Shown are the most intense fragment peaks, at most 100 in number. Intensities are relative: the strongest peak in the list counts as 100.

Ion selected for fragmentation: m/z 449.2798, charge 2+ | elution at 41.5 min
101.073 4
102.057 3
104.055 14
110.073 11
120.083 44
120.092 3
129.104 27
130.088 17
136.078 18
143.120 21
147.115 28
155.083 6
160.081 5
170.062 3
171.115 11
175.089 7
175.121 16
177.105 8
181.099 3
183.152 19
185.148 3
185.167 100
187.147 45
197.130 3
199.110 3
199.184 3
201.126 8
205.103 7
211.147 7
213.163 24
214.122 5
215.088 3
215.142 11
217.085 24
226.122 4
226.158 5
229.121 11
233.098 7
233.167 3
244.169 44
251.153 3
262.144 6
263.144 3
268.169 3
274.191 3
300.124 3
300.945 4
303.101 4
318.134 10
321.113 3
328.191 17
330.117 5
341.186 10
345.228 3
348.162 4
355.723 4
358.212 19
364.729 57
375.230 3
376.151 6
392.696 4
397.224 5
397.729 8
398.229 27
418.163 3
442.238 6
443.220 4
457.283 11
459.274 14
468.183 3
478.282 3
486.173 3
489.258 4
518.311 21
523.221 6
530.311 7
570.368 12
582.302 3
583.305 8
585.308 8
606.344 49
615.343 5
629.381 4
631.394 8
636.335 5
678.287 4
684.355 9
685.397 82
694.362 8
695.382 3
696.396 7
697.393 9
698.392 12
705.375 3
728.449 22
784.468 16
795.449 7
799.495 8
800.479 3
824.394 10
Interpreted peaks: y1 +K (147.115), y2 +P (244.169), y3 +N (358.212), y4 +V (457.283), y5 +L (570.368), y6 +D (685.397), y7 +V (784.468), b2 +LV (213.163), b3 +D (328.191), y1-18 (129.104), y1-17 (130.088), y2-18 (226.158), y3-17 (341.186), a2 (185.167), DLVN internal (442.238)
Assignment: LVDLVNPK
ID confidence: 0.99
Mods: none
Formula: C41H72N10O12
Explained intensity: 35%
Cleavages seen: 7 of 7
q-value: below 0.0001
From protein: C40 family peptidase (KIJ12_00720, A0A9Q3SX28)
Location: 257-264
Order taken from the database: none

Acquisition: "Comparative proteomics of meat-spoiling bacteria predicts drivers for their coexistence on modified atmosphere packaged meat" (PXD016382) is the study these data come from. Experimental condition: material: bacterial cells; medium: meat simulation medium; time: exponential growth phase. The sample was digested using trypsin. Run on Q Exactive HF-X, fragmented with HCD.